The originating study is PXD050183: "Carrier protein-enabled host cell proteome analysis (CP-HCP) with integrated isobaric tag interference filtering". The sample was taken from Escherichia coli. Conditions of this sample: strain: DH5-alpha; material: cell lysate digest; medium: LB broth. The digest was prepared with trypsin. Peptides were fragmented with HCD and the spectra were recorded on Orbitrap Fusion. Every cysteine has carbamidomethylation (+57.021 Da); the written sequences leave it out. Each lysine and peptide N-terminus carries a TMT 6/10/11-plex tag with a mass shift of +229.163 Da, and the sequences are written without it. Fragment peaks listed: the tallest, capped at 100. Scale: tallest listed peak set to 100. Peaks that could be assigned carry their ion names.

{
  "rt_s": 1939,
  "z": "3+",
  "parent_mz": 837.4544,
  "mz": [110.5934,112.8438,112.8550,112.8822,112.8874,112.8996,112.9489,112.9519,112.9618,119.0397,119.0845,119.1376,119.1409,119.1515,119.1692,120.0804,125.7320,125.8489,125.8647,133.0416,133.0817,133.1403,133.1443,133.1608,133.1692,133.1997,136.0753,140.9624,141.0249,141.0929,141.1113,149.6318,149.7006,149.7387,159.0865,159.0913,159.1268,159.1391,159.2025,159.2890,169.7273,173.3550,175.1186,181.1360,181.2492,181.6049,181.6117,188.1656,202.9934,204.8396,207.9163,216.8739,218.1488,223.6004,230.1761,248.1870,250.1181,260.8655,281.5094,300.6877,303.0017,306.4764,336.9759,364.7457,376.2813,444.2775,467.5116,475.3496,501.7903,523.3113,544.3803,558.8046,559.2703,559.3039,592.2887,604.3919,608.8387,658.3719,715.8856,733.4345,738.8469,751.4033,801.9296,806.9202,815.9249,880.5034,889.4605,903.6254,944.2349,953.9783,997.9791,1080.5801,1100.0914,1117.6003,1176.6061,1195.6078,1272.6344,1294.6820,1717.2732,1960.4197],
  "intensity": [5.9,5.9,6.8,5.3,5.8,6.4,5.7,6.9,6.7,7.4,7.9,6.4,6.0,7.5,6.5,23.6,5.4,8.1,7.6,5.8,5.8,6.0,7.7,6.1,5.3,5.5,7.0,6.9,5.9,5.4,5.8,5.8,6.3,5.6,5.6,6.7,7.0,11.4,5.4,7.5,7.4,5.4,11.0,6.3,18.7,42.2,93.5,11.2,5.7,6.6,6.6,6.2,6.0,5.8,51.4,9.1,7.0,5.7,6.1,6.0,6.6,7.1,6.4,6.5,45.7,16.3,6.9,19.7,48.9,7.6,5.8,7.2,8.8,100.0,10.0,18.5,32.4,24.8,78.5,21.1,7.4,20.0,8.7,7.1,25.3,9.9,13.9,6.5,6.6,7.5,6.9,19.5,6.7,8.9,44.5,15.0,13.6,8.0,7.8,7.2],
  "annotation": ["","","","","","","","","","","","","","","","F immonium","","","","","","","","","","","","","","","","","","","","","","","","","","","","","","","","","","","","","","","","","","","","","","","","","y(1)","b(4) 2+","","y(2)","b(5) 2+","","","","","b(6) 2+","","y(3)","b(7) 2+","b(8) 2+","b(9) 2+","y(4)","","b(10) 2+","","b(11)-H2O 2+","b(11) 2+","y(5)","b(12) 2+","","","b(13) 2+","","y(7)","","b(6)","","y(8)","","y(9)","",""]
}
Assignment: NAKDDDVVDAEFEEVK [almost certain, 99%]
Modified residues: only the fixed ones | Elemental formula: C101[13C]12H179N22[15N]3O38 | From protein: Chaperone protein DnaK (dnaK, P0A6Z0) | Location: 620-635 | Order taken from the database: N1-D4